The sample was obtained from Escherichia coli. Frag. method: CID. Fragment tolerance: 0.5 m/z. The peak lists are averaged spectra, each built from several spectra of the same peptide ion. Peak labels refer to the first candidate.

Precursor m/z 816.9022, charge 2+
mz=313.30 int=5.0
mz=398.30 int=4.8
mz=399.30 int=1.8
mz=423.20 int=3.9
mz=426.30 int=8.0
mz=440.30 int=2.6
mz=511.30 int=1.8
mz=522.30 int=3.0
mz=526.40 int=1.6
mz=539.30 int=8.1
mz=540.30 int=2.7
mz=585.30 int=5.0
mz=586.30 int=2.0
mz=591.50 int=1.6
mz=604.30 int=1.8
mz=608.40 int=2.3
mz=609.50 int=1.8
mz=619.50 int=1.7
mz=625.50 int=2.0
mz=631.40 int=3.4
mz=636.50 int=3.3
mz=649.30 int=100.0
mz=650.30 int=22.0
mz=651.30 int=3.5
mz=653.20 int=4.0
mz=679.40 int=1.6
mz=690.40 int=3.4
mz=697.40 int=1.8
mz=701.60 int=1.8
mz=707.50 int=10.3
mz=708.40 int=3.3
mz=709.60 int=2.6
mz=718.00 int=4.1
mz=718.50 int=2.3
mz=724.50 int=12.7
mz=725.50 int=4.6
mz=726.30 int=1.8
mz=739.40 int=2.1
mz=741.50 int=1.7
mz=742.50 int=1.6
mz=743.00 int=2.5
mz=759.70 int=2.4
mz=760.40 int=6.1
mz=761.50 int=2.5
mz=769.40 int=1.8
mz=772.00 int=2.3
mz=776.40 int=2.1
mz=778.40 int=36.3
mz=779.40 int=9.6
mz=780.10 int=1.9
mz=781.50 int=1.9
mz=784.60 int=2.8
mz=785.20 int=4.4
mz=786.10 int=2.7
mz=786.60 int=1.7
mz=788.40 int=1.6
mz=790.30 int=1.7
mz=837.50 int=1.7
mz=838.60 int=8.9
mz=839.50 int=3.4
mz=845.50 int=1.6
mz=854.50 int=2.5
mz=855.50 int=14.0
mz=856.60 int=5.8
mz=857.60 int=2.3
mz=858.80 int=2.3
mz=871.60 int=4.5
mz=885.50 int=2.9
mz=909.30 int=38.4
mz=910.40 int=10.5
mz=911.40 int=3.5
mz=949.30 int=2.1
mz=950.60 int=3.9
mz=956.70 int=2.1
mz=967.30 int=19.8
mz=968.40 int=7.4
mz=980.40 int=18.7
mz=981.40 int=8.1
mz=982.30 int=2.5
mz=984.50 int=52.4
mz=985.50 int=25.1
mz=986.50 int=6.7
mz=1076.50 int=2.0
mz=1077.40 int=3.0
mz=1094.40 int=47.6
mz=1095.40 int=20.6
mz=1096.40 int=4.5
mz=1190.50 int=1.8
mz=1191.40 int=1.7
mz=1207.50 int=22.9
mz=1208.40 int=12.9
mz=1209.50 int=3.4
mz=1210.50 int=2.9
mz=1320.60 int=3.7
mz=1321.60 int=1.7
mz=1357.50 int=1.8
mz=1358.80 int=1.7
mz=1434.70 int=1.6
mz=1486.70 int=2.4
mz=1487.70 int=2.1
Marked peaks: 313.30: b3+ | 398.30: a4+ | 423.20: y3+ | 426.30: b4+ | 522.30: b5-NH3+ | 539.30: b5+ | 540.30: b5+ iso1 | 636.50: b6-NH3+ | 649.30: y5+ | 650.30: y5+ iso1 | 707.50: b7-NH3+ | 708.40: b7-NH3+ iso1 | 718.00: y12++ | 724.50: b7+ | 725.50: b7+ iso1 | 760.40: y6-H2O+ | 761.50: y6-H2O+ iso1 | 778.40: y6+ | 779.40: y6+ iso1 | 855.50: b8+ | 856.60: b8+ iso1 | 909.30: y7+ | 910.40: y7+ iso1 | 980.40: y8+ | 981.40: y8+ iso1 | 984.50: b9+ | 985.50: b9+ iso1 | 1077.40: y9-NH3+ | 1094.40: y9+ | 1095.40: y9+ iso1 | 1207.50: y10+ | 1208.40: y10+ iso1 | 1320.60: y11+ | 1321.60: y11+ iso1 | 1486.70: b13+ | 1487.70: b13+ iso1
Ranking:
1. VVNIINAMEPEM(+15.99)EK [99%]
Matched intensity: 74% | Backbone bonds with an ion: 10 of 13 | Residues whose order the peaks leave open: P10-E11, M12-E13